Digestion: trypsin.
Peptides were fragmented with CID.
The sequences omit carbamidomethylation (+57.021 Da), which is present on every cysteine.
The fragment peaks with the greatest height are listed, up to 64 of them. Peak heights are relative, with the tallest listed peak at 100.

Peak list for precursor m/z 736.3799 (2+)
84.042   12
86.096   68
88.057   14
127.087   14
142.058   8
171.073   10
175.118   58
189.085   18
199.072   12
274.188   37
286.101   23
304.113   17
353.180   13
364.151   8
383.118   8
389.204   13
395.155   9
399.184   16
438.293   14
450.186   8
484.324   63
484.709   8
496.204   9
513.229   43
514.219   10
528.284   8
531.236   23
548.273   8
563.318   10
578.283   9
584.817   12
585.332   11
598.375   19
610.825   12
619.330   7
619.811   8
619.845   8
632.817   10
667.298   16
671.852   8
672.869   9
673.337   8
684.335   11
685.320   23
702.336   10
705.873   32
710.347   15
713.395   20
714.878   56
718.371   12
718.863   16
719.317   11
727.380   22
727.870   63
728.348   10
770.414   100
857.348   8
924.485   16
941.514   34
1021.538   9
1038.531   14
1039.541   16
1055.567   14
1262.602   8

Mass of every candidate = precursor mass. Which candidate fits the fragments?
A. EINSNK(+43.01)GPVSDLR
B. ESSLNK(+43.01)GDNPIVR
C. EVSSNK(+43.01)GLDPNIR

Final answer: B, ESSLNK(+43.01)GDNPIVR. Matched b and y ions per candidate: 2 for A, 14 for B and 2 for C.

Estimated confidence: high
Matched peaks: 86.096 is Imm-L/I, 175.118 is y1, 189.085 is a2, 199.072 is b2-18, 274.188 is y2, 286.101 is b3-18, 304.113 is b3, 399.184 is b4-18, 484.324 is y4, 513.229 is b5-18, 514.219 is b5-17, 528.284 is y9^2, 531.236 is b5, 584.817 is y10^2, 598.375 is y5, 619.330 is y11-18^2, 671.852 is y12^2, 684.335 is b6-18, 685.320 is b6-17, 702.336 is b6, 713.395 is y6, 727.380 is precursor-18^2, 727.870 is precursor-17^2, 770.414 is y7, 857.348 is b8-17, 924.485 is y8-17, 941.514 is y8, 1038.531 is y9-17, 1039.541 is y9-17 isotope, 1055.567 is y9